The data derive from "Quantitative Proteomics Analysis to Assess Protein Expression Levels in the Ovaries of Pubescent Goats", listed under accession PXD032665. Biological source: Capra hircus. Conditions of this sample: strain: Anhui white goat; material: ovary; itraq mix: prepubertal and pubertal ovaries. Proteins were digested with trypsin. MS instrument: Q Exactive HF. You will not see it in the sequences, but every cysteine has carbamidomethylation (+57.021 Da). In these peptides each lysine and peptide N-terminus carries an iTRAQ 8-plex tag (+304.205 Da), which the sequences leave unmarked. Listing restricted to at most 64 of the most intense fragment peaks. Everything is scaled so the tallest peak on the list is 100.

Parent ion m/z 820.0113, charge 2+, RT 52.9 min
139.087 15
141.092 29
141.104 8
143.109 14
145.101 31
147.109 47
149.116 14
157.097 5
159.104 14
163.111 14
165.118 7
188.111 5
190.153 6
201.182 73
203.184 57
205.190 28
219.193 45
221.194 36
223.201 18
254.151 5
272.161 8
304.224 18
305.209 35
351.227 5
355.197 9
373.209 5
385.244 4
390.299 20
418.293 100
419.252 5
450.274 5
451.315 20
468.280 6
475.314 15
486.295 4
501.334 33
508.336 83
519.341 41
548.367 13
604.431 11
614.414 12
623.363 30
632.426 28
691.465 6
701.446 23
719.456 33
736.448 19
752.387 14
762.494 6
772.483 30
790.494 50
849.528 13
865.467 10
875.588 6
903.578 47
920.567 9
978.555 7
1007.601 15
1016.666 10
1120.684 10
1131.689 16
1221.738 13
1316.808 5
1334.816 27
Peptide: LTLSALLDGK
Certainty: 0.50
Competing matches: LTLSALIDGK (prob. 0.50)
Leucine and isoleucine cannot be told apart here.
Observed mass: 1638.008 Da
Annotation (first sequence):
LSA-H2O internal: 254.151
LSA internal: 272.161
tag ion: 305.209
TLSA internal: 373.209
LSAL internal: 385.244
a1: 390.299
b1: 418.293
y1: 451.315
b2-H2O: 501.334
y2: 508.336
b2: 519.341
a3: 604.431
b3-H2O: 614.414
y3: 623.363
b3: 632.426
a4: 691.465
b4-H2O: 701.446
b4: 719.456
y4: 736.448
a5: 762.494
b5-H2O: 772.483
b5: 790.494
y5: 849.528
a6: 875.588
b6: 903.578
y6: 920.567
y7: 1007.601
b7: 1016.666
y8: 1120.684
b8: 1131.689
y9: 1221.738